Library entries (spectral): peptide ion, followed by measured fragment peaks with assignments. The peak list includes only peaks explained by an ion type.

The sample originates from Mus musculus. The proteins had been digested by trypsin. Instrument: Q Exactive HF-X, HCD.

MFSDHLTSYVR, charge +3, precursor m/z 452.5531
104.053 (57.72) = imm M, 110.072 (51.93) = imm H, 120.081 (50.57) = imm F, 175.119 (47.66) = y1+, 251.121 (37.36) = a2+
253.093 (100.00) = DH internal, 340.123 (14.55) = SDH internal, 438.240 (24.09) = y7++, 495.754 (10.83) = y8++, 539.270 (27.11) = y9++
612.804 (44.10) = y10++, 625.330 (61.03) = y5+, 738.413 (36.30) = y6+
How sure: 0.99

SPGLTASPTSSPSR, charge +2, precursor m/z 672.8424
157.097 (26.12) = a2+, 175.120 (12.55) = y1+, 185.092 (19.89) = b2+, 242.114 (53.02) = b3+, 268.166 (10.16) = PGL internal
327.203 (47.22) = a4+, 355.197 (28.13) = b4+, 438.237 (12.16) = b5-H2O+, 456.241 (15.50) = b5+, 527.284 (10.17) = b6+
596.304 (9.64) = b7-H2O+, 614.313 (13.72) = b7+, 629.331 (16.56) = y13++, 663.831 (20.28) = precursor-H2O++, 731.366 (79.49) = y7+
818.405 (60.13) = y8+, 889.439 (65.88) = y9+, 990.489 (100.00) = y10+, 1160.586 (24.77) = y12+
How sure: 0.99

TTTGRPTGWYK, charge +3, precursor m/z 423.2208
129.102 (100.00) = y1-H2O+, 130.086 (88.58) = y1-NH3+, 136.076 (75.26) = imm Y, 147.113 (57.53) = y1+, 175.105 (31.70) = a2+
203.103 (18.65) = b2+, 310.176 (19.22) = y2+, 482.753 (20.42) = y8++, 533.278 (86.24) = y9++, 583.801 (28.79) = y10++
How sure: 0.99

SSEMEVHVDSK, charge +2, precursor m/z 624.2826
102.055 (49.60) = imm E, 110.071 (20.87) = imm H, 129.102 (100.00) = y1-H2O+, 147.077 (34.84) = a2+, 147.113 (25.35) = y1+
157.061 (21.85) = b2-H2O+, 175.072 (32.30) = b2+, 234.146 (87.05) = y2+, 286.103 (51.87) = b3-H2O+, 304.115 (35.52) = b3+
349.173 (22.71) = y3+, 448.239 (18.21) = y4+, 585.301 (46.53) = y5+, 684.363 (31.24) = y6+, 813.406 (32.66) = y7+
944.453 (47.95) = y8+, 1014.423 (30.41) = b9+, 1073.486 (19.99) = y9+
How sure: 0.99